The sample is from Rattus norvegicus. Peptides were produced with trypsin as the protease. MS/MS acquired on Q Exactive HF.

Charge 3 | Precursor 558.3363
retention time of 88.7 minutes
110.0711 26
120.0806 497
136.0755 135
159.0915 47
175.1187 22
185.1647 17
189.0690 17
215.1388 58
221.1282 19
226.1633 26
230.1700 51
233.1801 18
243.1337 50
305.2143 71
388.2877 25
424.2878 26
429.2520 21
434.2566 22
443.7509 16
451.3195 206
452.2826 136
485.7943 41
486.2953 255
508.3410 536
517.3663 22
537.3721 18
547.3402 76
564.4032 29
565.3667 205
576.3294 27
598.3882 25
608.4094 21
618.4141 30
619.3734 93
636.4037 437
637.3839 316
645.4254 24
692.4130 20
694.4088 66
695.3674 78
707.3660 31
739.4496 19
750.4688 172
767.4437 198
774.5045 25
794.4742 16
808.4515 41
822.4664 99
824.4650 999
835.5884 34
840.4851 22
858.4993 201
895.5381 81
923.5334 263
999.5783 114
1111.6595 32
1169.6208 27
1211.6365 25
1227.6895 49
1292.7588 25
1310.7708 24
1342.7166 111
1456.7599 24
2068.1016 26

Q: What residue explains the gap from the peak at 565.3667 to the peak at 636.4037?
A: Gap: 71.0370 | Match: alanine (A) | Residue mass: 71.0371

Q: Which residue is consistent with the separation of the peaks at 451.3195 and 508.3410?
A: The match is glycine (G): gap 57.0215, residue mass 57.0215.

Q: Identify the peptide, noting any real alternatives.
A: (tmtpro)-FLAMGVLEGK(tmtpro) - 0.99

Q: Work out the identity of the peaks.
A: 451.3195: y1 +K(tmtpro), 226.1633: y1^2, 508.3410: y2 +G, 637.3839: y3 +E, 750.4688: y4 +L, 452.2826: b1 +(tmtpro)-F, 565.3667: b2 +L, 636.4037: b3 +A, 767.4437: b4 +M, 824.4650: b5 +G, 923.5334: b6 +V, 619.3734: y3-H2O, 424.2878: a1, 537.3721: a2, 608.4094: a3, 739.4496: a4, 895.5381: a6, 189.0690: internal-MG, 215.1388: internal-LE-CO, 243.1337: internal-LE, 120.0806: immonium F, 305.2143: intact tag

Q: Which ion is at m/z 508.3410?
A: Peak m/z 508.3410 -> y2: the last 2 residues (GK), charge 1+.

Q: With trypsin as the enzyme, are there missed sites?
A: The peptide contains none.

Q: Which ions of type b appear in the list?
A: b1, b2, b3, b4, b5 and b6.